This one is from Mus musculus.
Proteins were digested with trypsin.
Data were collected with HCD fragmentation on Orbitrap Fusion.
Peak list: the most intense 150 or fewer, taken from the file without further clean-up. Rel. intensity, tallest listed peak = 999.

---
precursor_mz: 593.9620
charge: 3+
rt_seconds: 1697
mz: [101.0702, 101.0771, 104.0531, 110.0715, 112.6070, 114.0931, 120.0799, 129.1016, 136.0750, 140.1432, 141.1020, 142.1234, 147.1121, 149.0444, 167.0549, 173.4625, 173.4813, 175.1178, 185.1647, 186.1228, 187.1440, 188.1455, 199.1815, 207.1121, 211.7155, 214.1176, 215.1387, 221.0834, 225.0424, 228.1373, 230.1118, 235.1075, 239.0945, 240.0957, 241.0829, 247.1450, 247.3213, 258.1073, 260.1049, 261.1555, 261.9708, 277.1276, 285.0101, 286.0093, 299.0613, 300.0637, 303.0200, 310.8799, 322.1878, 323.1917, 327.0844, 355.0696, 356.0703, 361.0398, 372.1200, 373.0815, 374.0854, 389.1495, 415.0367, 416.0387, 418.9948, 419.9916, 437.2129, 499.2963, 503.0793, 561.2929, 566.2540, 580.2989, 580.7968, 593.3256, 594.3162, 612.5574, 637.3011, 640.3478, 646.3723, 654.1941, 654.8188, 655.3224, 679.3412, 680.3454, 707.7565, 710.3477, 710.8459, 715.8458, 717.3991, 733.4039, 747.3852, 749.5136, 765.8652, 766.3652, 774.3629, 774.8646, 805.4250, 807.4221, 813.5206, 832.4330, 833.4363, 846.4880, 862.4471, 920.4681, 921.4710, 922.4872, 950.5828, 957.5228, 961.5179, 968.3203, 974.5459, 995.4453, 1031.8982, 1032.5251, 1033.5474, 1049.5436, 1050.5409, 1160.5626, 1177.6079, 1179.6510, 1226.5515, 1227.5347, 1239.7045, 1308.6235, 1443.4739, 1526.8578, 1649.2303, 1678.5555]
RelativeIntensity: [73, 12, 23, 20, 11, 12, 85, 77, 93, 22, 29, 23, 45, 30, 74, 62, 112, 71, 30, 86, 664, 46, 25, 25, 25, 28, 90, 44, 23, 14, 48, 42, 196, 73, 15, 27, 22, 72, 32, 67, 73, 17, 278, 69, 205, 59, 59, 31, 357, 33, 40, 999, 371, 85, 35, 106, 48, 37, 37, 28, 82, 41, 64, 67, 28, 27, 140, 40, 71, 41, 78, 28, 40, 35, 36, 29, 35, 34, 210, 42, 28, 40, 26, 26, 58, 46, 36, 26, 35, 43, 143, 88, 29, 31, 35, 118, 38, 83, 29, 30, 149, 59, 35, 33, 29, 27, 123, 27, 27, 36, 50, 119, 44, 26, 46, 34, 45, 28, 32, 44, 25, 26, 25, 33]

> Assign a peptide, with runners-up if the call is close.
TIQEMQQK(gg)LEDFR, confident, 99%

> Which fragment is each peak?
imm. Q at 101.0702; imm. M at 104.0531; imm. F at 120.0799; y1 at 175.1178; a2 at 187.1440; a2 M+1 at 188.1455; b2 at 215.1387; y2 at 322.1878; y2 M+1 at 323.1917; QEM internal at 389.1495; y3 at 437.2129; y4 at 566.2540; y8-H2O(2+) at 580.2989; y8-NH3(2+) at 580.7968; y9(2+) at 654.8188; y9(2+) M+1 at 655.3224; y5 at 679.3412; y5 M+1 at 680.3454; y10-H2O(2+) at 710.3477; y10-H2O(2+) M+1 at 710.8459; y11-H2O(2+) at 774.3629; y11-H2O(2+) M+1 at 774.8646; y6 at 921.4710; y7-NH3 at 1032.5251; y7 at 1049.5436; y7 M+1 at 1050.5409; y8-NH3 at 1160.5626; y8 at 1177.6079; y9 at 1308.6235

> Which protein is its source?
Alpha-actinin-4 (Actn4, P57780), residues 325 to 337.

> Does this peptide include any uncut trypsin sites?
No missed cleavages.